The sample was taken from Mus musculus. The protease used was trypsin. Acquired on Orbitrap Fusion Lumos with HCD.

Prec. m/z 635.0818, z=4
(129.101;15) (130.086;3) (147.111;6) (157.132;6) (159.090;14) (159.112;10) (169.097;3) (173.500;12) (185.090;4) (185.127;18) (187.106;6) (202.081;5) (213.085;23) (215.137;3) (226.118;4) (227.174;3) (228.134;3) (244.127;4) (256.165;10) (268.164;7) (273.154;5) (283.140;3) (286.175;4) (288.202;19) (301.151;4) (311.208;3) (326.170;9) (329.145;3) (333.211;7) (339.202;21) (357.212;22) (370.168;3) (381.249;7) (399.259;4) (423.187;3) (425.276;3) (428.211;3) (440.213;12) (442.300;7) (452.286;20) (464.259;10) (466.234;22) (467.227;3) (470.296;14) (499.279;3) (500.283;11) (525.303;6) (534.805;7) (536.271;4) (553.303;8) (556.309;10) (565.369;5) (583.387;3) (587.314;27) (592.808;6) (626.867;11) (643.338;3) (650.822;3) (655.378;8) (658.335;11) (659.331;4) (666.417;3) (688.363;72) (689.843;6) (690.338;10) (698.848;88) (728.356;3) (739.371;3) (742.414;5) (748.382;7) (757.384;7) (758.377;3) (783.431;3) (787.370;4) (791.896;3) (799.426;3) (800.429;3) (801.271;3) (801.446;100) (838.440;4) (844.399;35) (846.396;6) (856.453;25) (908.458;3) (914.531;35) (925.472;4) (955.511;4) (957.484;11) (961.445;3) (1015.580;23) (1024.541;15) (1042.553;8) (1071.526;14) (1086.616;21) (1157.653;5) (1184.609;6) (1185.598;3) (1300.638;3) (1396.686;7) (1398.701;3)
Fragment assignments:
y1	147.111
y3	333.211
y4	464.259
y6	658.335
y7	787.370
y8	844.399
y9	957.484
y10	1071.526
y10 2+	536.271
y11	1184.609
y11 2+	592.808
y13	1396.686
y13 2+	698.848
y13 3+	466.234
y14 2+	748.382
y15 2+	791.896
b6	556.309
b7	655.378
b8	742.414
b9	799.426
b10	856.453
b11	955.511
b12	1042.553
y1-H2O	129.101
y1-NH3	130.086
y13-H2O 2+	689.843
y13-NH3 2+	690.338
y14-H2O 2+	739.371
b3-NH3	268.164
b10-H2O	838.440
b12-H2O	1024.541
internal SGG	202.081
internal VSG-H2O	226.118
internal VSG	244.127
internal VSV	286.175
internal VSGG	301.151
internal PDI	326.170
internal GGVD	329.145
internal PDIN	440.213
Match: VKGGVDVSGGVSVPDINLGEGHMSVK
Match probability: 0.99
Lower-ranked matches: -
Modified residues: none | Elemental formula: C108H181N31O37S | Calculated mass: 2536.2955 Da | Precursor mass error: +1.0 ppm | Intensity explained: 39% | Cleavages seen: 17 of 25 | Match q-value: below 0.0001 | Protein: AHNAK nucleoprotein (Ahnak, E9Q616) | Position in protein: 5339-5364 | Taxon: Mus musculus | Observed mass: 2536.298 Da | Order taken from the database: V1-D6, P14-D15, G21-H22, S24-V25
Probably mixed in: IAATILTSPDLR (2+), giving b2 185.127, b3 256.165, y2 288.202, b4 357.212, b5 470.296, y4 500.283, y5 587.314, y6 688.363, y7 801.446, y8 914.531, y9 1015.580, y10 1086.616, y11 1157.653